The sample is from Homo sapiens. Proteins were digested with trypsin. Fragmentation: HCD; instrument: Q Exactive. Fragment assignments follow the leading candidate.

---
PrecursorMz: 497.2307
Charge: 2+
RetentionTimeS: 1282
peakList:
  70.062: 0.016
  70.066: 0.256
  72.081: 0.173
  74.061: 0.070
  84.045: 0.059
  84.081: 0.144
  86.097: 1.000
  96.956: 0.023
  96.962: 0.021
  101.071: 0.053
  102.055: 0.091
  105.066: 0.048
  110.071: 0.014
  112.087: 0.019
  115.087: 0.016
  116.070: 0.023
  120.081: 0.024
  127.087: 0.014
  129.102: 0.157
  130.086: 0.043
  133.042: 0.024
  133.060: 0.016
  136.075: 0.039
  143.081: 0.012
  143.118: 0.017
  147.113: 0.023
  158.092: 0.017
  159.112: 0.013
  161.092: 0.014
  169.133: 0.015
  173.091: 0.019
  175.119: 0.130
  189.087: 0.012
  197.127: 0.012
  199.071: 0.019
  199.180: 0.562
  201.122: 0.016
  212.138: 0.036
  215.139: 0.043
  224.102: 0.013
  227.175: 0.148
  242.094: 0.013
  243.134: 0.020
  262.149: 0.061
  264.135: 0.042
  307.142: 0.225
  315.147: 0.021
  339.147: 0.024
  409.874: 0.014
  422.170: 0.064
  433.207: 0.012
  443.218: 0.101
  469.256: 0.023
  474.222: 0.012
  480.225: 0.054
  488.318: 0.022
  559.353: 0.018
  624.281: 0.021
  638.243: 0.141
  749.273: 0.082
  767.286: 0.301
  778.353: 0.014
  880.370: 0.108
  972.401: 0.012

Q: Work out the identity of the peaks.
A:
m/z 84.045: imm(E-H2O)
m/z 84.081: imm(K-NH3)
m/z 86.097: imm(L/I)
m/z 102.055: imm(E)
m/z 129.102: y1-H2O
m/z 130.086: y1-NH3
m/z 133.042: imm(C(cam))
m/z 147.113: y1
m/z 199.180: a2
m/z 215.139: internal LE-CO
m/z 227.175: b2
m/z 243.134: internal LE
m/z 307.142: y2
m/z 422.170: y3
m/z 638.243: y5
m/z 749.273: y6-H2O
m/z 767.286: y6
m/z 880.370: y7

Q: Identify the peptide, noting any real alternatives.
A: LLESEDC(cam)K
Posterior probability: 99%